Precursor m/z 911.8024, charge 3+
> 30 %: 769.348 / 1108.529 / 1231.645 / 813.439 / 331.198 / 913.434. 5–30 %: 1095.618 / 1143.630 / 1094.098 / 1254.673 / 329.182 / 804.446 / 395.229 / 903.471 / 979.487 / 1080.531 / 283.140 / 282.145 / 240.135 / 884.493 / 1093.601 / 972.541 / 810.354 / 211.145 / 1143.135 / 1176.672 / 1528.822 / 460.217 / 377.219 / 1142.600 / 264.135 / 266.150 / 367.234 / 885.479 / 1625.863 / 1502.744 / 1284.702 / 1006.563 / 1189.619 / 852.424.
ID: TSDRPPDPLEPPSLPAERPGPPTPAAA
Reliability: 0.90
Next best: none
PTMs: none | Monoisotopic mass: 2732.3770 Da | Intensity explained: 58% | Backbone bonds with an ion: 7 of 26 | From protein: Mitochondrial antiviral-signaling protein (MAVS, Q7Z434) | Precursor neutral mass: 2732.385 Da
Ion assignments: 211.145 [int. PL]; 240.135 [int. PAA]; 264.135 [int. PPS-H2O]; 282.145 [int. PPS]; 329.182 [y4+]; 395.229 [int. PPSL]; 460.217 [b4+]; 769.348 [b7+]; 813.439 [y17++]; 979.487 [b9+]; 1080.531 [a10+]; 1108.529 [b10+]; 1231.645 [y13+]; 1502.744 [b14+]; 1528.822 [y16+]; 1625.863 [y17+]

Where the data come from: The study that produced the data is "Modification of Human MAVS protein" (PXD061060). The specimen is from Homo sapiens. Experimental condition: strain: HEK293; material: immunoprecipitated MAVS protein gel band; genotype: MAVS overexpression (plasmid transfection); time: 24 h after transfection; extract: MAVS immunoprecipitation, in-gel trypsin digest. The sample was digested using trypsin. MS/MS on Orbitrap Exploris 480, fragmentation by HCD.